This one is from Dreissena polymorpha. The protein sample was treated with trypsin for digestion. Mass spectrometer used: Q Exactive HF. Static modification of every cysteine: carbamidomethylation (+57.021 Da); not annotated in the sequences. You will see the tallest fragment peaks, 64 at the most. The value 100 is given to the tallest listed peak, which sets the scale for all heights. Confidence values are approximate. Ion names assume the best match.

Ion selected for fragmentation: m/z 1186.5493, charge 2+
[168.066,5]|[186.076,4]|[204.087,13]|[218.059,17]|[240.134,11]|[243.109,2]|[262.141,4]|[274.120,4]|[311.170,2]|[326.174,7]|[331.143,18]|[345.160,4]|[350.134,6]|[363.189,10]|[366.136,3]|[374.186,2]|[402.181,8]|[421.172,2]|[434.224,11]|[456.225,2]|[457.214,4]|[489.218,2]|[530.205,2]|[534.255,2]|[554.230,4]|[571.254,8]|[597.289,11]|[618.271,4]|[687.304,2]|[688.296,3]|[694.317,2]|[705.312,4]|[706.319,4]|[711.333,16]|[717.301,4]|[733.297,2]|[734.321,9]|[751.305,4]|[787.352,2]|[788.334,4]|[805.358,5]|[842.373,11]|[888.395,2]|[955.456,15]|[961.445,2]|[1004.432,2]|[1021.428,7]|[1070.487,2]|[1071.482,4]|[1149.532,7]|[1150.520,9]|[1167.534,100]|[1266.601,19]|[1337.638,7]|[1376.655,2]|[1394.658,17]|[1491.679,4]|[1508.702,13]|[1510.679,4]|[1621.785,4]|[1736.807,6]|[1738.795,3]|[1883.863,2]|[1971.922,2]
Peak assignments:
218.059 b2
243.109 NGA internal
262.141 y2
274.120 CL internal
326.174 PDL internal
331.143 b3
345.160 CLA internal
350.134 SFD internal
363.189 y3
374.186 a4
402.181 b4
421.172 ASFD internal
434.224 y4
457.214 PDLM internal
489.218 b5
571.254 PDLMN internal
597.289 y5
618.271 b6-H2O
711.333 y6
733.297 b7-H2O
734.321 PDLMNY internal
751.305 b7
842.373 y7
955.456 y8
1070.487 y9
1149.532 y10-H2O
1150.520 y10-NH3
1167.534 y10
1266.601 y11
1337.638 y12
1376.655 y13-H2O
1394.658 y13
1491.679 y14-NH3
1508.702 y14
1621.785 y15
1736.807 y16
1883.863 y17
Shortlist:
- GCLASFDLNGAVPDLMNYATDK, probability 99%
Mods: only the fixed ones | Molecular formula: C102H158N26O35S2 | Mass error: +0.7 ppm | Bond coverage: 19 of 21 | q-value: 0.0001 | Order not shown by the fragments: G1-C2, D21-K22